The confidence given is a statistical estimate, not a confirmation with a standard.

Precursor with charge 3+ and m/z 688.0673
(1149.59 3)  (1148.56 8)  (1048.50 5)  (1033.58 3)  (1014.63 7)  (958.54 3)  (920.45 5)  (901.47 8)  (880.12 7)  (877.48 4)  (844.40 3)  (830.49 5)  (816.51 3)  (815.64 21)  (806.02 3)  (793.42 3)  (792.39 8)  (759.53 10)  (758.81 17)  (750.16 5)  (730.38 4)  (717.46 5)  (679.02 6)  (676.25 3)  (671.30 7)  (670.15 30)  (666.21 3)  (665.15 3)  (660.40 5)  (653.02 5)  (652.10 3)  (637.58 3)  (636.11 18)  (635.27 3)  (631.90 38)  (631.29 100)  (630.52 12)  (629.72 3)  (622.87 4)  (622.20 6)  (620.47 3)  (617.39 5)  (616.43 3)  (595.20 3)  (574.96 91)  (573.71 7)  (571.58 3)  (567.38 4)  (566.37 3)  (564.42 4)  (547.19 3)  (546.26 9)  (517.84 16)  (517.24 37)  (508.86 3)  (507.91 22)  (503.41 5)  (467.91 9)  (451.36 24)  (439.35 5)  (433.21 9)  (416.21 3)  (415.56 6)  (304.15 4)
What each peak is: {"304.15": "y2", "433.21": "y3", "546.26": "y4", "792.39": "y6", "920.45": "y7", "1048.50": "y8", "717.46": "b4", "830.49": "b5", "901.47": "b6", "451.36": "b6++", "1014.63": "b7", "507.91": "b7++", "636.11": "b9++", "758.81": "b11++", "815.64": "b12++", "880.12": "b13++", "547.19": "y4 iso1", "793.42": "y6 iso1"}
Best hit: [+304.2071]-GELLLALQQVFLEER
Certainty: 0.90
Alternatives: none in contention
Mods: a TMTpro tag on the N-terminus
Chemical formula: C88[13C]7H157N21[15N]2O27
Precursor error: +0.3 ppm
Share of listed intensity explained: 27%
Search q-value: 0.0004
Protein's organism: Homo sapiens
Measured neutral mass: 2061.180 Da

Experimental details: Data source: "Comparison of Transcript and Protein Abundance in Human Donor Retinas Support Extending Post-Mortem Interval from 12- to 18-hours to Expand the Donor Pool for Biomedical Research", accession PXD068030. The sample comes from Homo sapiens. The study tested whether extending the post-mortem interval from 12 to 18 hours changes transcript and protein abundance in human donor retinas. Paired eyes from 7 donors were used: the right eye retina was preserved at 12 hours and the left eye at 18 hours. Proteins were measured by TMTpro 16-plex quantitative proteomics, with all samples in one multiplex split into high-pH fractions. Sample details: material: retina (macular punch inferior to fovea); mixed in multiplex: post-mortem interval 12 h and 18 h, 7 donors; fraction: high pH fraction 34% acetonitrile. Digestion protease: trypsin. The fragmentation method was CID, and the measurements were made on Orbitrap Eclipse. MS2 resolution: low (0.5 m/z tolerance).